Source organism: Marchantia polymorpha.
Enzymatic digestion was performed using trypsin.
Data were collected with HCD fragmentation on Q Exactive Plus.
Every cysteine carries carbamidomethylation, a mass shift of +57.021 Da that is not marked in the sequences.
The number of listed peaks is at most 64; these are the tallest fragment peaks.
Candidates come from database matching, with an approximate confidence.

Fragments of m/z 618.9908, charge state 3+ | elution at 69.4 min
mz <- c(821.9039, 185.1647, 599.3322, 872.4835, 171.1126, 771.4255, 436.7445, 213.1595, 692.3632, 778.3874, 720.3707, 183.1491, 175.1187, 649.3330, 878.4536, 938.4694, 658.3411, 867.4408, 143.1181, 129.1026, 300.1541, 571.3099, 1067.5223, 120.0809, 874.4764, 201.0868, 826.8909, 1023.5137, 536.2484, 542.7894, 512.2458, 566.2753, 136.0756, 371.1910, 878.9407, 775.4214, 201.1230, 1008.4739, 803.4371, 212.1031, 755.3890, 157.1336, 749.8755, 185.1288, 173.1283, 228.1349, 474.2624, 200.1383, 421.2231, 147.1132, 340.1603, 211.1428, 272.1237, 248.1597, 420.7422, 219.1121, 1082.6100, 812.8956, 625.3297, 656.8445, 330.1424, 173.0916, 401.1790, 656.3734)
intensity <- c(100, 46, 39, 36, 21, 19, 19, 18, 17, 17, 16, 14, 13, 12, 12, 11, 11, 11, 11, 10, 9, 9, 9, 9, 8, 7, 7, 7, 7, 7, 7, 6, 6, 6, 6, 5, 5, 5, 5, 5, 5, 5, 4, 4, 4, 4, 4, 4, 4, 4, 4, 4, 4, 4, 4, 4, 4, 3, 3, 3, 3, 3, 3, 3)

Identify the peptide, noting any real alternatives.
VLSGDADLPVREELGER 0.99

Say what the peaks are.
173.1283	internal-LS-CO
175.1187	y1
183.1491	internal-LP-CO
185.1647	a2
201.1230	internal-LS
211.1428	internal-LP
213.1595	b2
474.2624	y4
542.7894	y9^2+
599.3322	y10^2+
656.8445	y11^2+
692.3632	y12^2+
749.8755	y13^2+
778.3874	y14^2+
812.8956	y15-H2O^2+
821.9039	y15^2+
878.4536	y16^2+
Probably co-isolated: VAEAFALDM(+15.99)VR, 2+, precursor 619.32. Ions: b2 171.1126, b3 300.1541, b4 371.1910, y3 421.2231, y4 536.2484, y5 649.3330, y6 720.3707, y7 867.4408, y8 938.4694, y9 1067.5223